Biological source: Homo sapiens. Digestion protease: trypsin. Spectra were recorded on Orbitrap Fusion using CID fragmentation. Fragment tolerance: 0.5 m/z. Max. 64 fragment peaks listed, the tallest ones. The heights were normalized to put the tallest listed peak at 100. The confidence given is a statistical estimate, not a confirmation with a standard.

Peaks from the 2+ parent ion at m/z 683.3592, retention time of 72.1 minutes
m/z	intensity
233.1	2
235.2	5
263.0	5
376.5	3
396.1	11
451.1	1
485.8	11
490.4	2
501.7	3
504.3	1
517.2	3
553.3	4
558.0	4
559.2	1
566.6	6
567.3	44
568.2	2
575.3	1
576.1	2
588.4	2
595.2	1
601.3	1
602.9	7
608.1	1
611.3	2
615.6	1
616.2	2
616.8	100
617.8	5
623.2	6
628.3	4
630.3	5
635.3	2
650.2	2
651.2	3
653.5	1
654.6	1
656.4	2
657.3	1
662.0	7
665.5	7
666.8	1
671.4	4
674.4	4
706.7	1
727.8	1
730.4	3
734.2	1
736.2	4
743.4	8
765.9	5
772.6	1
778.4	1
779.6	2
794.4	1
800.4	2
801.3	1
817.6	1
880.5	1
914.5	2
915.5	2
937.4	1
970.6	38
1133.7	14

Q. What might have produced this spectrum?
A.
#1 (tmt)-DGDILGK(ac)YVD [0.99]

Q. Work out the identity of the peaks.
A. [(233.1, "y2"), (396.1, "y3"), (623.2, "y5"), (736.2, "y6"), (517.2, "b3"), (630.3, "b4"), (743.4, "b5"), (800.4, "b6"), (970.6, "b7"), (485.8, "b7²⁺"), (1133.7, "b8"), (567.3, "b8²⁺"), (616.8, "b9²⁺"), (674.4, "precursor-H2O²⁺"), (801.3, "b6+i")]

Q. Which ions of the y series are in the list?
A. y2, y3, y5 and y6.

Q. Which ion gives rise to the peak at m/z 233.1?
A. mz=233.1; ion=y2; description=the last 2 residues (VD), charge 1+

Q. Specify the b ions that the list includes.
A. b3, b4, b5, b6, b7, b8 and b9.

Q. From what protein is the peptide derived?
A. 10 kDa heat shock protein, mitochondrial (HSPE1, P61604), residues 93 to 102.